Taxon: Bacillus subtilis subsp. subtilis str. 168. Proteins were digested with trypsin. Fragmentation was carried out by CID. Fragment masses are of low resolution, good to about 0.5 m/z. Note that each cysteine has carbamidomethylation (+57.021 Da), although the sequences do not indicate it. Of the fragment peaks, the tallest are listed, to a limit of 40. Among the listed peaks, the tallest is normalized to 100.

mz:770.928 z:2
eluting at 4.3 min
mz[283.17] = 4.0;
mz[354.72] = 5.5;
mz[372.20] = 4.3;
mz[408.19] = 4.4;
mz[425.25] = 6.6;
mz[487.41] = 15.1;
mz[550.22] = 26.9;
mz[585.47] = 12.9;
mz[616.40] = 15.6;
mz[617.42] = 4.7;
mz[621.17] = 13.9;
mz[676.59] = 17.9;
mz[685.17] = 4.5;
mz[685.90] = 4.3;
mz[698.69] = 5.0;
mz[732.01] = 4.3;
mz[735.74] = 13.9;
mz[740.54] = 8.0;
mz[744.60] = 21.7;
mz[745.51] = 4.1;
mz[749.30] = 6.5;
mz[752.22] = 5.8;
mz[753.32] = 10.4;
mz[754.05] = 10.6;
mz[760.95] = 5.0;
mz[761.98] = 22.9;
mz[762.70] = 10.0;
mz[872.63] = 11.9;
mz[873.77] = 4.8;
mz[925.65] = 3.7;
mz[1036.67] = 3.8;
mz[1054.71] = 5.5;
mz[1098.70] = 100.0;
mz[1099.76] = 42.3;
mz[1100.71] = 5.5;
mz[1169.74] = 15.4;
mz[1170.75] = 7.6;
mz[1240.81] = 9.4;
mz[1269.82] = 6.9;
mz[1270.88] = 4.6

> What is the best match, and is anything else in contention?
1. ATQAAPEKKESKPR, 99%

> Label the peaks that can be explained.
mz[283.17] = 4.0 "b3-H2O";
mz[354.72] = 5.5 "?";
mz[372.20] = 4.3 "b4";
mz[408.19] = 4.4 "?";
mz[425.25] = 6.6 "b5-H2O";
mz[487.41] = 15.1 "y4";
mz[550.22] = 26.9 "y9^2";
mz[585.47] = 12.9 "y10^2";
mz[616.40] = 15.6 "y5";
mz[617.42] = 4.7 "y5 M+1";
mz[621.17] = 13.9 "y11^2";
mz[676.59] = 17.9 "?";
mz[685.17] = 4.5 "y12^2";
mz[685.90] = 4.3 "?";
mz[698.69] = 5.0 "?";
mz[732.01] = 4.3 "?";
mz[735.74] = 13.9 "y13^2";
mz[740.54] = 8.0 "?";
mz[744.60] = 21.7 "y6";
mz[745.51] = 4.1 "y6 M+1";
mz[749.30] = 6.5 "?";
mz[752.22] = 5.8 "?";
mz[753.32] = 10.4 "?";
mz[754.05] = 10.6 "?";
mz[760.95] = 5.0 "?";
mz[761.98] = 22.9 "prec-H2O^2";
mz[762.70] = 10.0 "?";
mz[872.63] = 11.9 "y7";
mz[873.77] = 4.8 "y7 M+1";
mz[925.65] = 3.7 "b9";
mz[1036.67] = 3.8 "b10-H2O";
mz[1054.71] = 5.5 "b10";
mz[1098.70] = 100.0 "y9";
mz[1099.76] = 42.3 "y9 M+1";
mz[1100.71] = 5.5 "?";
mz[1169.74] = 15.4 "y10";
mz[1170.75] = 7.6 "y10 M+1";
mz[1240.81] = 9.4 "y11";
mz[1269.82] = 6.9 "b12";
mz[1270.88] = 4.6 "b12 M+1"